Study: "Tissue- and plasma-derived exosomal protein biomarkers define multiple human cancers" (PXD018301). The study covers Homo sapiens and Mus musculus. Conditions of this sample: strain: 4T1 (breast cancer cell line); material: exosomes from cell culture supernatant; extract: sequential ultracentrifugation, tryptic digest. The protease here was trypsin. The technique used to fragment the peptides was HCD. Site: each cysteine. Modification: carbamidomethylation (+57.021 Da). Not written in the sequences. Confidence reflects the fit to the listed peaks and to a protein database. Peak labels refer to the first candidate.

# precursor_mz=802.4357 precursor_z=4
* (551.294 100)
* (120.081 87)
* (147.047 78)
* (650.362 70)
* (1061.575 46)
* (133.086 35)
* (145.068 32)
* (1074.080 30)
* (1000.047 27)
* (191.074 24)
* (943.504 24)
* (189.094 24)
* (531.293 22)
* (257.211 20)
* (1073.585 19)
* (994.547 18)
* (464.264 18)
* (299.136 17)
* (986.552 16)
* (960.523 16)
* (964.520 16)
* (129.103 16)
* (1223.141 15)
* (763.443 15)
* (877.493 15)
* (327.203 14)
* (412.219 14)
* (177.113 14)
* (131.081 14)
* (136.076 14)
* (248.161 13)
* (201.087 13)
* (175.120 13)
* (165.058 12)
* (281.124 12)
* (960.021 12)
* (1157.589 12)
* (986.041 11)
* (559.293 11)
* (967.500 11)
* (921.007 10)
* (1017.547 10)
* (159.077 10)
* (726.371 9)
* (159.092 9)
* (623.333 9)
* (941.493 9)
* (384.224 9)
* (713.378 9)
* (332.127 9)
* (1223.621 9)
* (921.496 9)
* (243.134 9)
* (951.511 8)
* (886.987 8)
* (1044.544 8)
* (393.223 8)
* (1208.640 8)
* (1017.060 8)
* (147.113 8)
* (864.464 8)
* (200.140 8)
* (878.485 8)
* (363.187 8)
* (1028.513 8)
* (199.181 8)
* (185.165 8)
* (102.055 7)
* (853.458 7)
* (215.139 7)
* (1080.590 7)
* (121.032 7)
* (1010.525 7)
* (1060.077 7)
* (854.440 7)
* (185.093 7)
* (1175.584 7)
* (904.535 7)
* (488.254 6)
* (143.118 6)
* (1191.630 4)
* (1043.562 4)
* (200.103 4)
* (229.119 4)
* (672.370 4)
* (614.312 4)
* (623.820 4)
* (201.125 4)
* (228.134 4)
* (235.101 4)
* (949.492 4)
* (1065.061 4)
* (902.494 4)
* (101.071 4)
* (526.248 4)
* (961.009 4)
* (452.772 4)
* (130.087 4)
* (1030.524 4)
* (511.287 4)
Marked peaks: 175.120 -> y1+; 393.223 -> y3+; 464.264 -> y4+; 551.294 -> y5+; 650.362 -> y6+; 763.443 -> y7+; 877.493 -> y8+; 964.520 -> y9+; 1061.575 -> y10+; 531.293 -> y10++; 1208.640 -> y11+; 960.021 -> y17++; 159.077 -> b2+; 614.312 -> b6+; 713.378 -> b7+; 941.493 -> b9+; 1028.513 -> b10+; 1175.584 -> b11+; 943.504 -> b17++; 1000.047 -> b18++; 1073.585 -> b19++; 1043.562 -> y10-H2O+; 1044.544 -> y10-NH3+; 1191.630 -> y11-NH3+; 951.511 -> y17-NH3++; 1010.525 -> b10-H2O+; 1157.589 -> b11-H2O+; 1065.061 -> b19-NH3++; 131.081 -> a2+; 228.134 -> a3+; 185.093 -> int. PS; 201.125 -> int. EV-CO; 229.119 -> int. EV; 281.124 -> int. PSN-H2O; 299.136 -> int. PSN; 327.203 -> int. PTK; 412.219 -> int. PSNL; 511.287 -> int. PSNLV; 102.055 -> Imm-E; 120.081 -> Imm-F; 960.523 -> y17++ M+1; 1074.080 -> b19++ M+1
Best hit: SAPTKEVLDSFLDLVRNIFPSNLVSAAFR, probability 0.99
Mods: none
Molecular formula: C146H232N38O43
Monoisotopic mass: 3205.7135 Da
Matched intensity: 53%
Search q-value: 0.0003
Species: Mus musculus
Residues whose order the peaks leave open: S1-A2, P3-E6, L8-D9, D13-N17, A27-F28